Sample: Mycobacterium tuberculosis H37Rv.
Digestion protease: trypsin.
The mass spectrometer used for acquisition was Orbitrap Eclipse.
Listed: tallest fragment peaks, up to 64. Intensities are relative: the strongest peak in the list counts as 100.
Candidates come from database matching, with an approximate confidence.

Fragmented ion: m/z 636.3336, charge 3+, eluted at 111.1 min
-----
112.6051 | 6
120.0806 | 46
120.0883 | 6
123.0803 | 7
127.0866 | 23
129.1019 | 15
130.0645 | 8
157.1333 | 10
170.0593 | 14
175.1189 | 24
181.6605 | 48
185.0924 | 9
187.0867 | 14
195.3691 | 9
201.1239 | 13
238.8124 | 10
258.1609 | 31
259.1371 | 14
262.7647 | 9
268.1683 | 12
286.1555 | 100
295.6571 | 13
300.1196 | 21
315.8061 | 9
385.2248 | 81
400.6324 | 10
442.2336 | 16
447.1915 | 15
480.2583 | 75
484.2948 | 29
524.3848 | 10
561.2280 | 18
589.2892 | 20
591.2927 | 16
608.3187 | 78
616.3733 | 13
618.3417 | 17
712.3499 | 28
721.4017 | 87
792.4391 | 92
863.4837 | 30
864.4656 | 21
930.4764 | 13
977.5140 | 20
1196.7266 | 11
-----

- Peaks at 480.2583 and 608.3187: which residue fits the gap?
  The distance between the peaks is 128.0604, which fits the residue mass of glutamine (Q), 128.0586.

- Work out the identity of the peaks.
  y1 at 175.1189, y4 at 480.2583, y5 at 608.3187, y6 at 721.4017, y7 at 792.4391, y8 at 863.4837, y9 at 977.5140, y13 2+ at 712.3499, b2 at 286.1555, b3 at 385.2248, b4 at 484.2948, b8 at 930.4764, y2-NH3 at 259.1371, y5-NH3 at 591.2927, y5-H2O 2+ at 295.6571, a2 at 258.1609, PS internal at 185.0924, PSD internal at 300.1196, PSDF internal at 447.1915, PSDFN internal at 561.2280, immonium F at 120.0806

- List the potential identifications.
  VWVVPSDFNAALQGFTR - 99%

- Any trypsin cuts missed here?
  Missed sites: 0.